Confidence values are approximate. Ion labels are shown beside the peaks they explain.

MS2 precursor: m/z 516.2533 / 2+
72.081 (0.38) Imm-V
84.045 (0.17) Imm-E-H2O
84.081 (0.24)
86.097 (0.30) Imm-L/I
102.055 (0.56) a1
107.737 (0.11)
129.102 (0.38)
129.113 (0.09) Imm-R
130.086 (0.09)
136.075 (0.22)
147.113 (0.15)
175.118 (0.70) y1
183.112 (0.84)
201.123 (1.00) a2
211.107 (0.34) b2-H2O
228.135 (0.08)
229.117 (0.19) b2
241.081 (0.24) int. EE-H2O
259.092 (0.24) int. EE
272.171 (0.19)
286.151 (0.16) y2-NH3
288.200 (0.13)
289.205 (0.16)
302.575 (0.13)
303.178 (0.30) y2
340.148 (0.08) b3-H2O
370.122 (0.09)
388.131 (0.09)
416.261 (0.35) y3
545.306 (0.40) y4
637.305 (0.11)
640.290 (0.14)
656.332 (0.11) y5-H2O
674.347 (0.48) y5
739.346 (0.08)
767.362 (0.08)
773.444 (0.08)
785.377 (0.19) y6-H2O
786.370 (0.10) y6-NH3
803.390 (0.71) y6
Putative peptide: EVEEELQR (confidence 99%)
Modified residues: none; Precursor mass error: -1.0 ppm; Share of listed intensity explained: 68%; Bond coverage: 6 of 7

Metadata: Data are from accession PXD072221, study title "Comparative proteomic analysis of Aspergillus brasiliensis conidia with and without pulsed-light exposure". Sample source (organism): Aspergillus brasiliensis CBS 101740. Sample conditions: strain: CBS 101740; material: conidia; treatment: pulsed light; dose: 1.24 J/cm2. The proteins were cleaved with trypsin. Instrument = Q Exactive HF.